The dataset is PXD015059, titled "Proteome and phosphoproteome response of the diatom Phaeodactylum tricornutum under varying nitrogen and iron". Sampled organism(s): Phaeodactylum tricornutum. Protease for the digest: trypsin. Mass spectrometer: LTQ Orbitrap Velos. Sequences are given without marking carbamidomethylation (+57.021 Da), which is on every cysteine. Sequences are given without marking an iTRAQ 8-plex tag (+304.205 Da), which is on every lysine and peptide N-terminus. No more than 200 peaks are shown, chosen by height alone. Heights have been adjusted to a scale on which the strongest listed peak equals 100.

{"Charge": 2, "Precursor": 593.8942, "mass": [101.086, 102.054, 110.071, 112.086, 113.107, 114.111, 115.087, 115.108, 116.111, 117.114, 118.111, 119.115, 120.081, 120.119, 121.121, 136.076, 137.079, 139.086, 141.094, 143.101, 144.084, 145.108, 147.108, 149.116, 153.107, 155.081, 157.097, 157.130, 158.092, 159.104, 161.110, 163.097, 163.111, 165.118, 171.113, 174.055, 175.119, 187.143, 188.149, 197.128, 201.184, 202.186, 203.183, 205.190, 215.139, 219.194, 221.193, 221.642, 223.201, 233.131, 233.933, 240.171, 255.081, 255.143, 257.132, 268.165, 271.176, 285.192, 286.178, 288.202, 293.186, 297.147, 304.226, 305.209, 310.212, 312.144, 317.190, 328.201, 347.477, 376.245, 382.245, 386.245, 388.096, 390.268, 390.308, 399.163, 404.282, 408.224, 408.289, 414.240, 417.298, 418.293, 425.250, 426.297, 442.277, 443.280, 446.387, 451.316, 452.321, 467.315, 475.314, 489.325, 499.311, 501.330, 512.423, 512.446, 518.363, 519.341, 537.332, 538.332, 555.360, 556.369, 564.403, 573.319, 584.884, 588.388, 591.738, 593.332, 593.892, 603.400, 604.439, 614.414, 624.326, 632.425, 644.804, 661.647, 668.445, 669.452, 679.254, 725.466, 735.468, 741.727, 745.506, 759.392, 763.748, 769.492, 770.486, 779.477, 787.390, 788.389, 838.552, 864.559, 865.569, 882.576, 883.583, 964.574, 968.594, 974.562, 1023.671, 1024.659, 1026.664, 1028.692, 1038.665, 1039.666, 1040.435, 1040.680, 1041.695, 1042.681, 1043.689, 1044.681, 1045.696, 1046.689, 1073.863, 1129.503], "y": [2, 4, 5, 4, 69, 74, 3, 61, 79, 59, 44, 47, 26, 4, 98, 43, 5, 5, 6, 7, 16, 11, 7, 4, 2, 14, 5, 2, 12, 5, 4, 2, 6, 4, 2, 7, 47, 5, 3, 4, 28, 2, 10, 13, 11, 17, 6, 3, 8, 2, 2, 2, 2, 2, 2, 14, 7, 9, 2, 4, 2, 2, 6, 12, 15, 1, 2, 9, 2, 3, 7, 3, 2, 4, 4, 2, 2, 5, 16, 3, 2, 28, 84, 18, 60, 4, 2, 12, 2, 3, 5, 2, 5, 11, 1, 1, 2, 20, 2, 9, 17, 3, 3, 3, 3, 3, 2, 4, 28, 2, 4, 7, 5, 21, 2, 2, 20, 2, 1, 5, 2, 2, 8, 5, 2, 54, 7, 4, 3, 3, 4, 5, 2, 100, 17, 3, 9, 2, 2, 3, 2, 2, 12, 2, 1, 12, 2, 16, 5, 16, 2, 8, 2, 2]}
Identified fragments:
mz,ion
112.086,imm R-NH3
113.107,tag reporter
114.111,tag reporter
115.108,tag reporter
116.111,tag reporter
117.114,tag reporter
118.111,tag reporter
119.115,tag reporter
120.119,tag reporter
121.121,tag reporter
158.092,y1-NH3
175.119,y1
221.642,y4++
268.165,int(LPG)
271.176,y2-NH3
288.202,y2
328.201,y3-NH3
376.245,y7-H2O++
418.293,b1
425.250,y4-NH3
442.277,y4
443.280,y4 13C
501.330,b2-H2O
519.341,b2
538.332,y5-NH3
555.360,y5
584.884,parent-H2O++
593.892,parent++
604.439,a3
614.414,b3-H2O
632.425,b3
668.445,y6
669.452,y6 13C
745.506,b4
769.492,y7
Match: LTLLPGLR
Match confidence: 99%
Mods: only the fixed ones | Formula: C48[13C]7H99N14[15N]O13 | Calculated mass: 1185.7752 Da | Mass error: -1.1 ppm | Protein's organism: Phaeodactylum tricornutum | Precursor neutral mass: 1185.774 Da | Residues the ladder does not order: P5-G6